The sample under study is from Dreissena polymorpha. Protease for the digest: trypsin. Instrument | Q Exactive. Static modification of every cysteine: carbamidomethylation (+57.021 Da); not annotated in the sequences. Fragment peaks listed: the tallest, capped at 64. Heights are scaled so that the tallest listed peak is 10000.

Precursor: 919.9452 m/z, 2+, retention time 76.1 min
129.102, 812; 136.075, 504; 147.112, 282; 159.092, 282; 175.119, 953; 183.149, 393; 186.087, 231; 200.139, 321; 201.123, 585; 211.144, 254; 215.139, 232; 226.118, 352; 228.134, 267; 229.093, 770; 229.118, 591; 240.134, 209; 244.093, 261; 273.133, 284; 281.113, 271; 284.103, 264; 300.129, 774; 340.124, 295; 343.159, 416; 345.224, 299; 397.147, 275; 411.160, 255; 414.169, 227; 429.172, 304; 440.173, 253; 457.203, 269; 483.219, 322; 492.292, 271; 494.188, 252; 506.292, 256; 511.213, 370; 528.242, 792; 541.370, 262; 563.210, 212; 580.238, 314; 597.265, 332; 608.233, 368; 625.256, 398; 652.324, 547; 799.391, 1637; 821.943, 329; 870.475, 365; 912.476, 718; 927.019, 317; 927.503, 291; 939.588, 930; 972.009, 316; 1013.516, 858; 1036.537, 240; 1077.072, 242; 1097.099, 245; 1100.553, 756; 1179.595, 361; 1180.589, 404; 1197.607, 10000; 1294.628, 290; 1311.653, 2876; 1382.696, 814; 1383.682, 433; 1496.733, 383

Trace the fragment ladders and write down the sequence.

Converting the precursor at m/z 919.9452 (2+) to neutral mass gives 1837.876 Da.

y series, reading in from the C-terminus, initial value water plus a proton (19.018):
y1 175.119: +156.101 = R
y3 345.224: +170.105 = perhaps A + V, or G + L/I (order unknown)
y4 492.292: +147.068 = F
y5 652.324: +160.032 = C(+57.02)
y6 799.391: +147.067 = F
y7 912.476: +113.085 = L/I
y8 1013.516: +101.040 = T
y9 1100.553: +87.037 = S
y10 1197.607: +97.054 = P
y11 1311.653: +114.046 = N
y12 1382.696: +71.043 = A
y13 1496.733: +114.037 = N
What is left from the last y ion to MH+: 342.15 = residues left unassigned

b ladder (N-terminus first), start = proton (1.007):
b2 229.118: +228.111 = perhaps D + L/I, or E + V, or M + P (order unknown)
b3 343.159: +114.041 = N
b4 457.203: +114.044 = N
b5 528.242: +71.039 = A

Partial sequence: [228.111 Da]NNANPSTLFCF[170.105 Da]R. Each L may be isoleucine.

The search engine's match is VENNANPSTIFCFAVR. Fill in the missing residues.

Gap 228.111 -> VE (228.111)
Gap 170.105 -> AV (170.106)
The whole peptide comes to 1837.878 Da, against 1837.876 measured.

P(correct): 0.99
Assignments: 175.12 [y1] | 345.22 [y3] | 492.29 [y4] | 652.32 [y5] | 799.39 [y6] | 912.48 [y7] | 1013.52 [y8] | 1100.55 [y9] | 1197.61 [y10] | 1311.65 [y11] | 1382.70 [y12] | 1496.73 [y13] | 229.12 [b2] | 343.16 [b3] | 457.20 [b4] | 528.24 [b5] | 1179.60 [y10-H2O] | 1180.59 [y10-NH3] | 1294.63 [y11-NH3] | 440.17 [b4-NH3] | 511.21 [b5-NH3] | 625.26 [b6-NH3] | 201.12 [a2] | 186.09 [internal NA] | 215.14 [internal TI] | 229.09 [internal NN] | 244.09 [internal EN] | 300.13 [internal NNA] | 429.17 [internal ENNA]